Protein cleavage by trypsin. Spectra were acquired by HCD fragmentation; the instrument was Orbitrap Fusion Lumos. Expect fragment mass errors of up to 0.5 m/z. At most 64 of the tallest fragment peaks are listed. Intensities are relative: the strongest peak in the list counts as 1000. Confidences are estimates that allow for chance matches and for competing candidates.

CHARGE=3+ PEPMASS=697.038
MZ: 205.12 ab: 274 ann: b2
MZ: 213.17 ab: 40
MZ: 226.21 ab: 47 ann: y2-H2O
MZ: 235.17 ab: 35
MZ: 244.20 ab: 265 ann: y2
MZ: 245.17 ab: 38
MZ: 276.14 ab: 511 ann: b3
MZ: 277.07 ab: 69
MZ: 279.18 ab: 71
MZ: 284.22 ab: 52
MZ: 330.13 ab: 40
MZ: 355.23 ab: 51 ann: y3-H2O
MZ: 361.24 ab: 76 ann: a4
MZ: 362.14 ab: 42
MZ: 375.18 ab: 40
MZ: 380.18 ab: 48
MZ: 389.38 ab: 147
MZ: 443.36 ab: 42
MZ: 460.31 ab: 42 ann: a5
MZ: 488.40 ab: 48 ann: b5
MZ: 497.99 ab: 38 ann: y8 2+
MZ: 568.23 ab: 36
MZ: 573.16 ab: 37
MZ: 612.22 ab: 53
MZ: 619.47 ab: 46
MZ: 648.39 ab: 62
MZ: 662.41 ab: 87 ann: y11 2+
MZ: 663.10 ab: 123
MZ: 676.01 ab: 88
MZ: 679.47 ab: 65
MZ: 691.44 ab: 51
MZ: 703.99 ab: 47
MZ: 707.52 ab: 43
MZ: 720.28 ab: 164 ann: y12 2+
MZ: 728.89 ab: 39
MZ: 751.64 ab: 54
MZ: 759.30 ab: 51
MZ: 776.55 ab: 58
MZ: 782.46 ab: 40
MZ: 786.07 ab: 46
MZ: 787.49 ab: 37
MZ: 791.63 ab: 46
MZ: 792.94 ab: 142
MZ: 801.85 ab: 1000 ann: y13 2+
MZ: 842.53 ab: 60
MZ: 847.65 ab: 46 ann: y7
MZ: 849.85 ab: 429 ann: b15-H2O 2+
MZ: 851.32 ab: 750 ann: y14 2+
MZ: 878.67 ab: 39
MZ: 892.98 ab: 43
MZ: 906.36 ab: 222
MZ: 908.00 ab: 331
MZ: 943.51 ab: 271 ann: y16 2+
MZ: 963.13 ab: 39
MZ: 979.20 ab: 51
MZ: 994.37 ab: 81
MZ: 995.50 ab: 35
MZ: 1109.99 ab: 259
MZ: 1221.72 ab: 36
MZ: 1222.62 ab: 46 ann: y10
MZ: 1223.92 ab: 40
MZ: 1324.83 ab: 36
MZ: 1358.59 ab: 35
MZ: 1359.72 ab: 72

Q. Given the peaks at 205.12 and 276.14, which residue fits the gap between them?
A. The residue mass of alanine (A) is 71.04, which matches the gap of 71.02.

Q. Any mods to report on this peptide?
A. No modification to report.

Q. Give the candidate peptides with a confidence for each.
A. {"GFALVYDTIDFAKKFEPK": "99%"}

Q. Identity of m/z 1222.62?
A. Identity of m/z 1222.62: y10 - the last 10 residues (IDFAKKFEPK), charge 1+.

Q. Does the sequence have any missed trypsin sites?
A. Uncut after K13 and K14; total 2.

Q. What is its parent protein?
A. Small ribosomal subunit protein eS24 (rps-24, Q1XFY9), residues 71 to 88.

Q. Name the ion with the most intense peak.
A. m/z 801.85 is assigned as y13 2+, that is, the last 13 residues (YDTIDFAKKFEPK), charge 2+.